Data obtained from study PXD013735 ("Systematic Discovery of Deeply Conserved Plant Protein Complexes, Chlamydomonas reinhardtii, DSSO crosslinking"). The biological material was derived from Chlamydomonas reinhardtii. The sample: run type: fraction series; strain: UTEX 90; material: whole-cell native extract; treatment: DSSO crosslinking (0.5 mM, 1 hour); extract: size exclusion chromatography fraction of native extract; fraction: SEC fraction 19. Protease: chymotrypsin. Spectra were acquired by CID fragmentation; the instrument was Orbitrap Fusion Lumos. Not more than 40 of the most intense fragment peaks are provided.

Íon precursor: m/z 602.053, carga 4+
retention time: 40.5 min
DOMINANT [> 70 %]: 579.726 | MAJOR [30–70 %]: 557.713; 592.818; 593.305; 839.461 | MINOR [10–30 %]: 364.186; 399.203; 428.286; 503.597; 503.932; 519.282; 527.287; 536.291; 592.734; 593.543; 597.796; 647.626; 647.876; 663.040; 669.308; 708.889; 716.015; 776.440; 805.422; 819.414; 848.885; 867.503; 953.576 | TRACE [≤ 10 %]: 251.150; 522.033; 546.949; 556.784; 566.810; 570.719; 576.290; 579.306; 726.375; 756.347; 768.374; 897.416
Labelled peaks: b12+++ 503.597, b12+++ isotope 503.932, p-NH3++++ 597.796, y5+ 669.308, y6+ 768.374, b13++ 819.414, y13++ 848.885, y7+ 897.416
Peptide: NKQKPIWMRNPDEVTKEEY - uncertain, 60%